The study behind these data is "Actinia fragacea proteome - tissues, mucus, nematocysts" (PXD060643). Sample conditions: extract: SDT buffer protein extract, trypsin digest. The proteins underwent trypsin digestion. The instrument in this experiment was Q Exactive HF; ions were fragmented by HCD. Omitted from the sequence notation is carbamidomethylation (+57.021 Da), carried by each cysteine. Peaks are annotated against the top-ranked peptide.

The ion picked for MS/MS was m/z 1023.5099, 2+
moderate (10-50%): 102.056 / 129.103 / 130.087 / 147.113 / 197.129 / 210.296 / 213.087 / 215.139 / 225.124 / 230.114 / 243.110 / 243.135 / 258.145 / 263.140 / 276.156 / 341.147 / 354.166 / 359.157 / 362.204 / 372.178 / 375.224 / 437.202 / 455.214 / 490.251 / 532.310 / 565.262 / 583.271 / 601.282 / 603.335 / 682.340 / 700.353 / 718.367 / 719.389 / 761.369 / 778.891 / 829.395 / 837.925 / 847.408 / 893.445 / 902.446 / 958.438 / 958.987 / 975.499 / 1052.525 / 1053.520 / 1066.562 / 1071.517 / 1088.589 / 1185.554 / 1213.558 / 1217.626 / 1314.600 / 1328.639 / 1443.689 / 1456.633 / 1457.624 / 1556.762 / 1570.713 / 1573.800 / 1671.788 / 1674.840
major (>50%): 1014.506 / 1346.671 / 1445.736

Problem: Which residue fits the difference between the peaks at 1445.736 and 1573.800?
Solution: The two peaks differ by 128.064; this matches glutamine (Q), residue mass 128.059.

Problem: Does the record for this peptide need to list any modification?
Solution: Nope.

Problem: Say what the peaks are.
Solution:
* 147.11 = y1
* 276.16 = y2
* 375.22 = y3
* 490.25 = y4
* 603.34 = y5
* 718.37 = y6
* 847.41 = y7
* 975.50 = y8
* 1088.59 = y9
* 1217.63 = y10
* 1346.67 = y11
* 1445.74 = y12
* 1573.80 = y13
* 1674.84 = y14
* 837.93 = y14^2+
* 902.45 = y15^2+
* 958.99 = y16^2+
* 243.14 = b2
* 372.18 = b3
* 601.28 = b5
* 700.35 = b6
* 829.40 = b7
* 958.44 = b8
* 1071.52 = b9
* 1443.69 = b12
* 1556.76 = b13
* 778.89 = b13^2+
* 1671.79 = b14
* 129.10 = y1-H2O
* 130.09 = y1-NH3
* 258.15 = y2-H2O
* 893.45 = y15-H2O^2+
* 225.12 = b2-H2O
* 354.17 = b3-H2O
* 455.21 = b4-H2O
* 583.27 = b5-H2O
* 682.34 = b6-H2O
* 1053.52 = b9-H2O
* 102.06 = a1
* 215.14 = a2
* 1014.51 = prec-H2O^2+
* 230.11 = internal-TQ
* 341.15 = internal-ETQ-H2O
* 359.16 = internal-ETQ

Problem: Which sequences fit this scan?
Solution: ELETQVEELKEDLDVEK, probability 0.99

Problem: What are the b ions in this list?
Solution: b2, b3, b5, b6, b7, b8, b9, b12, b13 and b14.

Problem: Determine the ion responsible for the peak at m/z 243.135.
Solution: Ion b2 is the peak at m/z 243.135: the first 2 residues (EL), charge 1+.

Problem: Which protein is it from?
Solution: Myosin-10-like (LOC116307794, A0A6P8J216, Actinia tenebrosa), residues 1103 to 1119.

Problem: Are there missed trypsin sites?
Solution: 1 altogether: after K10.